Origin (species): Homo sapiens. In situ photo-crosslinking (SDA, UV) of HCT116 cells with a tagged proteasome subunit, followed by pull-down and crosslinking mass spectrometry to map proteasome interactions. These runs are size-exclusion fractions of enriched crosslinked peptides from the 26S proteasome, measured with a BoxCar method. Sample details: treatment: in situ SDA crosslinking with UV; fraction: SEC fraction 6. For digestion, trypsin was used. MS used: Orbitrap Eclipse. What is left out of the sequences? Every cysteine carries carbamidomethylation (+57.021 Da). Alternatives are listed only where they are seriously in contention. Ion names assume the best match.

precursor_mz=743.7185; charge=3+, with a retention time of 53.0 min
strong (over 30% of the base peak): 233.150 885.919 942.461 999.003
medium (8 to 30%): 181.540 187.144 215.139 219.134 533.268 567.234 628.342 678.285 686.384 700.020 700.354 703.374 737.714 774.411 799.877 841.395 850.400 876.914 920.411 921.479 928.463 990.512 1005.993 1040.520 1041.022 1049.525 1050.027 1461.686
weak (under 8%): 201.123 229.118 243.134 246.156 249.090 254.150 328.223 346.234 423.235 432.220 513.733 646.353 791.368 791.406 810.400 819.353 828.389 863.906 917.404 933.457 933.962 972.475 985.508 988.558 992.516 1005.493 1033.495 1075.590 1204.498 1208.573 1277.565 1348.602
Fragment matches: y2 at 233.150 | y3 at 346.234 | b5 at 678.285 | b6 at 791.368 | b7 at 920.411 | b8 at 1033.495 | b10 at 1277.565 | b11 at 1348.602 | b12 at 1461.686 | b13++ at 799.877 | b14++ at 850.400 | b15++ at 885.919 | b16++ at 942.461 | b17++ at 999.003 | b18++ at 1049.525 | y2-H2O at 215.139 | y3-H2O at 328.223 | b14-H2O++ at 841.395 | b15-H2O++ at 876.914 | b16-H2O++ at 933.457 | b18-H2O++ at 1040.520 | b18-NH3++ at 1041.022 | precursor-H2O+++ at 737.714 | internal DL-CO at 201.123 | internal DL at 229.118 | internal LE at 243.134 | internal AIHT at 423.235 | b16-H2O++ isotope at 933.962 | b18++ isotope at 1050.027
Proposed peptide: RYNEDLELEDAIHTAILTL 99%
Chemical formula: C98H157N25O34 | Monoisotopic mass: 2228.1325 Da | Precursor mass error: +0.5 ppm | Matched intensity: 66% | Bonds covered: 13 of 18 | Source protein: Proteasome subunit alpha type-2 (PSMA2, P25787) | Protein positions: 177-195 | Protein's organism: Homo sapiens | Termini: one end was not made by the enzyme